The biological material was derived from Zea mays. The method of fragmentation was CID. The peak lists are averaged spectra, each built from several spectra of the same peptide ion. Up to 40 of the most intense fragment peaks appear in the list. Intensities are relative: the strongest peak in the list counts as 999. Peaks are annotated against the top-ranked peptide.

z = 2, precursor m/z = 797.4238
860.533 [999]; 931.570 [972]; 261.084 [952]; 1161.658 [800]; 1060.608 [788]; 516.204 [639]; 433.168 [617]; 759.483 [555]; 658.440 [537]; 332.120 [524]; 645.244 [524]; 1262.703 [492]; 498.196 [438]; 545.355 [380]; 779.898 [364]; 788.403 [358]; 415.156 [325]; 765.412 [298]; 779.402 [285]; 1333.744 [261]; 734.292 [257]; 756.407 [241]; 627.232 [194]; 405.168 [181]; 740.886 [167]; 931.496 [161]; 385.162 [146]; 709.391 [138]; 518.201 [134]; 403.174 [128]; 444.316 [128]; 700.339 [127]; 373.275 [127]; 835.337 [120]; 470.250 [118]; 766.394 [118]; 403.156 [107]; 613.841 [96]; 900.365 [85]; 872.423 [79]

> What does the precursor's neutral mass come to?
The neutral mass is 1592.833 Da, from (m/z − 1.00728) × 2.

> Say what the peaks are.
ion	m/z
y(3) +LLK	373.275
y(4) +A	444.316
y(5) +T	545.355
y(6) +L	658.440
y(7) +T	759.483
y(8) +T	860.533
y(9) +A	931.570
y(10) +E	1060.608
y(11) +T	1161.658
y(12) +T	1262.703
y(13) +A	1333.744
y(14)(2+) +M[Oxidation]	740.886
b(2) +[Acetyl]-AM[Oxidation]	261.084
b(3) +A	332.120
b(4) +T	433.168
b(7) +TEA	734.292
b(8) +T	835.337
b(4)-H2O	415.156
b(5)-H2O	516.204
b(6)-H2O	645.244
a(4)	405.168
p-CH4SO(2+)	765.412
p-H2O(2+)	788.403
int. ATTE	403.174

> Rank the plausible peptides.
[Acetyl]-AM[Oxidation]ATTEATTLTALLK
Confidence: secure, 99%

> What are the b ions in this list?
b2, b3, b4, b7 and b8.

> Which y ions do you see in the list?
y3, y4, y5, y6, y7, y8, y9, y10, y11, y12, y13 and y14.

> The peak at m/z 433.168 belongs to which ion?
The m/z 433.168 peak is b(4), meaning the first 4 residues (AMAT), charge 1+.